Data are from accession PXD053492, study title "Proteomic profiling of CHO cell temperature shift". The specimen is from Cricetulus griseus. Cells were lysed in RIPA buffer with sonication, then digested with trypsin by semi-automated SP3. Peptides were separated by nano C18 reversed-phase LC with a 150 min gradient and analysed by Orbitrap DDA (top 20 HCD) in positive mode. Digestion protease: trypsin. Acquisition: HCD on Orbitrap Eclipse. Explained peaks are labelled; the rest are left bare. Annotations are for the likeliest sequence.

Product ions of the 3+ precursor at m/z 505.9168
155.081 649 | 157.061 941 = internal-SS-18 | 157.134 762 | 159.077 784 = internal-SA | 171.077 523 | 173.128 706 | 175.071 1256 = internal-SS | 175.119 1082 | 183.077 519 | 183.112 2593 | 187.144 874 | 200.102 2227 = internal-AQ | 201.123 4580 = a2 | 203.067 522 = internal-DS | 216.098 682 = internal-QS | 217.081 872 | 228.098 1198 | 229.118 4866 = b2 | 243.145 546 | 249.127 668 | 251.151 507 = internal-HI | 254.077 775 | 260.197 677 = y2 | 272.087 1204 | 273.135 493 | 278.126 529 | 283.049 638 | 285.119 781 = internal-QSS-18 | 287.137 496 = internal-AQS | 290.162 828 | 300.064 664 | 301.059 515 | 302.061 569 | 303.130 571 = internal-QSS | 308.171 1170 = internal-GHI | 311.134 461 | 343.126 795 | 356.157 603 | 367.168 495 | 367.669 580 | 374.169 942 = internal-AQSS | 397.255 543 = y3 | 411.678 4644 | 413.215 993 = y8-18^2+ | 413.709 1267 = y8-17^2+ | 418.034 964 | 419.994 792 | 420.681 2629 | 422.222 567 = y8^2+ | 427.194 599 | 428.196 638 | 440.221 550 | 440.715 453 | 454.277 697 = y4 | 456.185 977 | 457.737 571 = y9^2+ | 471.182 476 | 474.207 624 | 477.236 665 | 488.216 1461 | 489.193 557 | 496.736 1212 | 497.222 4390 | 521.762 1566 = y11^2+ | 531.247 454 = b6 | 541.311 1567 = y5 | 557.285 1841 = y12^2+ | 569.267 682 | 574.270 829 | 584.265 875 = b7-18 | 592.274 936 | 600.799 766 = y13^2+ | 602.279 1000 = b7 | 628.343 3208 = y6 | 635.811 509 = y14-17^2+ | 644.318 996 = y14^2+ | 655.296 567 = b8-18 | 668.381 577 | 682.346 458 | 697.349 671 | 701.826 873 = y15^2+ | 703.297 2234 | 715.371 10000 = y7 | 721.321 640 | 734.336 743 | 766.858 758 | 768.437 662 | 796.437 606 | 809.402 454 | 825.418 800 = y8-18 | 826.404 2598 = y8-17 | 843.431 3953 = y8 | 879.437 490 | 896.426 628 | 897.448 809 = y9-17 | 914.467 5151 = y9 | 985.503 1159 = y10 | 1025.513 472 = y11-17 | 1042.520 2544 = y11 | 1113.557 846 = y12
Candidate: LDSSAGAAQSSSGHIK, 0.99
Molecular formula: C61H102N20O25; Monoisotopic mass: 1514.7325 Da; Error: -2.6 ppm; Share of listed intensity explained: 56%; Backbone bonds with an ion: 14 of 15